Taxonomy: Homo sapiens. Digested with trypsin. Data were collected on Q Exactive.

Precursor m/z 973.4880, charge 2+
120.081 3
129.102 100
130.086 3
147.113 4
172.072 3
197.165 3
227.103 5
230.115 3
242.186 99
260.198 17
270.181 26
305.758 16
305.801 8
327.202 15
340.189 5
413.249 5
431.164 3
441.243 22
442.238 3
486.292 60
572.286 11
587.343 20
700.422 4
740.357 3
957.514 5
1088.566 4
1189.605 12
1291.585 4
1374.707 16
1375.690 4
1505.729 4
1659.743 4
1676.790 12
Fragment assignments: 129.102 (a1) | 130.086 (y1-NH3) | 147.113 (y1) | 172.072 (internal GN) | 227.103 (internal PE) | 230.115 (internal QT) | 242.186 (a2) | 260.198 (y2) | 270.181 (b2) | 327.202 (b3) | 340.189 (internal PEL) | 413.249 (a4) | 441.243 (b4) | 486.292 (y4) | 572.286 (b5) | 587.343 (y5) | 700.422 (y6) | 957.514 (y8) | 1088.566 (y9) | 1189.605 (y10) | 1374.707 (y12) | 1505.729 (y13) | 1676.790 (y15)
Plausible peptides:
#1 [Carbamidomethyl]-VIGNMGQTMEQLTPELK (medium)